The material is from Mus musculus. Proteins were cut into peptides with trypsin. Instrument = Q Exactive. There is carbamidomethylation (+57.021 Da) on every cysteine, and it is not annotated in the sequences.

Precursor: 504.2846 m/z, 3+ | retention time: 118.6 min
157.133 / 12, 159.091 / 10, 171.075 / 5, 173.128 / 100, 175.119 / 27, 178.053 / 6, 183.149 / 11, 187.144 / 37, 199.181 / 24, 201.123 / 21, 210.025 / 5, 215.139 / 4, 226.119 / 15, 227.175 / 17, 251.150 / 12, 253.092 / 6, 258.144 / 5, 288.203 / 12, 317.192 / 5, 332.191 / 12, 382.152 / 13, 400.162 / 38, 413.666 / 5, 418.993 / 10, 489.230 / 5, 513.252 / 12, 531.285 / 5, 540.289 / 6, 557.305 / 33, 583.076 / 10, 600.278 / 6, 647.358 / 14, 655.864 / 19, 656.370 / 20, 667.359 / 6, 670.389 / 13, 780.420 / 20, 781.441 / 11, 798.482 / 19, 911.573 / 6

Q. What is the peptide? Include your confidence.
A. SIFDHIKLPQANK [confident, 99%]

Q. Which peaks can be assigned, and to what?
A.
  173.13 a2+
  400.16 internal-FDH
  557.31 y5+
  201.12 b2+
  656.37 y11++ M+1
  655.86 y11++
  798.48 y7+
  226.12 internal-PQ
  670.39 y6+
  251.15 internal-HI
  332.19 y3+
  253.09 internal-DH
  911.57 y8+
  600.28 b5+